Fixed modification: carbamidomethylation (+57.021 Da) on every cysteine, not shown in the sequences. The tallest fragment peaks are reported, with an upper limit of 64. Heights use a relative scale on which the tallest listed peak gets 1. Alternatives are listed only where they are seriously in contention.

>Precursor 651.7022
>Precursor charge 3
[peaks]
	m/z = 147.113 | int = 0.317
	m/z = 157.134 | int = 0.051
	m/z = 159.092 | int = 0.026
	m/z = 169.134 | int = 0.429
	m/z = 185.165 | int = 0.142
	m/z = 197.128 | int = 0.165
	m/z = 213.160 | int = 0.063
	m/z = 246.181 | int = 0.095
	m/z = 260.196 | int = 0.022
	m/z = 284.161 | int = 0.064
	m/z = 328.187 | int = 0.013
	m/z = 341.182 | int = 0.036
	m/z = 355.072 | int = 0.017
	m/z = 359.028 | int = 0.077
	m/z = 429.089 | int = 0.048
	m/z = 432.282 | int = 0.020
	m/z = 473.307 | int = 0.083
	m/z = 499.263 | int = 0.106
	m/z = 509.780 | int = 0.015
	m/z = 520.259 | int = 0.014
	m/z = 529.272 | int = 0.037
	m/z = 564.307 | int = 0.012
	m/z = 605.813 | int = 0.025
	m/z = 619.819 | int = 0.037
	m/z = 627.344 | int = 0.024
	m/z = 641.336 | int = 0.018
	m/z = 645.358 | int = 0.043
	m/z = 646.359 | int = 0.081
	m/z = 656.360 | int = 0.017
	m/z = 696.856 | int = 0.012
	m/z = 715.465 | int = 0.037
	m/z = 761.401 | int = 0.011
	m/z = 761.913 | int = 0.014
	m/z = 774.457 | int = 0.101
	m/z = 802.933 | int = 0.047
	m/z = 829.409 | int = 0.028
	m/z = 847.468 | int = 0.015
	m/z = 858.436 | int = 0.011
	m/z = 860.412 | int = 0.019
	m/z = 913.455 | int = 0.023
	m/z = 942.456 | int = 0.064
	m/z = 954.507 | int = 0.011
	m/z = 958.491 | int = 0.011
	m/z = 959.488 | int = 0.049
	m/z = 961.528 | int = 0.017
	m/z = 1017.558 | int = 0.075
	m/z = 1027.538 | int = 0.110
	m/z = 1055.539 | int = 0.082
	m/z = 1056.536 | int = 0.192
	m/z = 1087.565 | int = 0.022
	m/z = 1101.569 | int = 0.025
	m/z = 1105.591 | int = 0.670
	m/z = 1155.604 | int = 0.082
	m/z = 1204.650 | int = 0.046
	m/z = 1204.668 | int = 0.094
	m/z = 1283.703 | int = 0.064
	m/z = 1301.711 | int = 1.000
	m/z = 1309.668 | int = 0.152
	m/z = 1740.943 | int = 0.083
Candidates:
1. LVDIDRNQFHAIVTAIK 0.99
Modified residues: none | Mass error: +0.2 ppm | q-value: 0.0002 | Source protein: Archaeal coiled-coil protein (NVIE_005430, A0A060HNF6) | Protein positions: 37-53 | Organism: Nitrososphaera viennensis | Neutral mass: 1952.085 Da | Residues whose order the peaks leave open: L1-V2, I4-Q8, I12-V13, T14-A15
Peak identities:
147.11  y1
185.17  a2
213.16  b2
260.20  y2
328.19  b3
432.28  y4
619.82  b10^2
802.93  b14-H2O^2
954.51  b8
1101.57  b9
1309.67  b11
1740.94  y15

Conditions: Sample origin: Nitrososphaera viennensis EN76. Sample details: strain: EN76; material: cells; treatment: copper limitation (TETA chelator); time: 13 days; extract: TRIzol protein extract. Digested with trypsin. Mass spectrometer used: Q Exactive Plus. Fragments with a clear isotope pattern were recalculated as singly charged ions.